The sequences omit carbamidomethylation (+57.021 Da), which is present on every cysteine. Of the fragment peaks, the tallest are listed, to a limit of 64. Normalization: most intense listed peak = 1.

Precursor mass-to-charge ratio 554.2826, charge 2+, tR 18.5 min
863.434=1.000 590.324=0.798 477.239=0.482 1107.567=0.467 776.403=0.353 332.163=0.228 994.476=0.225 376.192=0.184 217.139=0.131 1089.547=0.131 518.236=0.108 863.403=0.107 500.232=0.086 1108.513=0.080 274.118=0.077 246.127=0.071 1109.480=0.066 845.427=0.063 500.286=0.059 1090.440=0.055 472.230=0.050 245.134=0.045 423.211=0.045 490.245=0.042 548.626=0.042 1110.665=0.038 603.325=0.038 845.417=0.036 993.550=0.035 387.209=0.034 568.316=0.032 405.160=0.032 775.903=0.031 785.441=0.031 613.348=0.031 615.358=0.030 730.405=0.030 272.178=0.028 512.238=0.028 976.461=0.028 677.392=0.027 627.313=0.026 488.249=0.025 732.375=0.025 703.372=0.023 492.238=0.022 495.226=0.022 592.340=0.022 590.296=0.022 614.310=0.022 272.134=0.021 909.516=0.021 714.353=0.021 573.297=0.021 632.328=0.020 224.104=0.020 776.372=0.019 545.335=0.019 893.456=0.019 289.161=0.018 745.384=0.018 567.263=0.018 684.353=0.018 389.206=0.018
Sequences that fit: {"LMSWLTSGGR": 0.99}
Modifications: none | Theoretical neutral mass: 1106.5543 Da | Precursor error: -3.3 ppm | Intensity explained: 67% | Backbone bonds with an ion: 7 of 9 | Protein: AI-2E family transporter (Amuc_0120, B2ULS1) | Order not fixed by the main ion series: G8-R10
Peak labels: a2 = 217.139 | b2 = 245.134 | y3-NH3 = 272.134 | internal SW = 274.118 | y3 = 289.161 | b3 = 332.163 | y4 = 376.192 | internal MSW = 405.160 | y8-H2O(2+) = 423.211 | y5 = 477.239 | internal SWLT = 488.249 | a4 = 490.245 | b4-H2O = 500.232 | b4 = 518.236 | y6-NH3 = 573.297 | y6 = 590.324 | b6 = 732.375 | y7 = 776.403 | y8-H2O = 845.427 | y8 = 863.434 | y9-H2O = 976.461 | y9 = 994.476

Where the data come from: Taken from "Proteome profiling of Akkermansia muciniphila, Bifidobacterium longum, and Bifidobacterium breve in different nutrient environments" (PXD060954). The sample under study is from Akkermansia muciniphila ATCC BAA-835. Conditions of this sample: strain: ATCC BAA-835; treatment: monoculture; medium: BHI base medium; material: cell pellet; time: 24 h. The protease used was trypsin. Run on timsTOF Pro.